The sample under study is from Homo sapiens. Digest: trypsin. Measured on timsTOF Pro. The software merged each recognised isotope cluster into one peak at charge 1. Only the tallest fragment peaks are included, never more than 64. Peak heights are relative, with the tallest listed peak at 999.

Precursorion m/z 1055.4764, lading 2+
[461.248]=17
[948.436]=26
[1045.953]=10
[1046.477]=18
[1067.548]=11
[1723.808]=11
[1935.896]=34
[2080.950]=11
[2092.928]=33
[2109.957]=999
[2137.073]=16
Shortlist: {"SSPDYSLQHFSSSPESQAR": "60%"}
Matched peaks: y_4 at 461.248 | y_9 at 948.436 | y_15 at 1723.808 | y_17 at 1935.896 | prec-H2O++ at 1046.477 | prec at 2109.957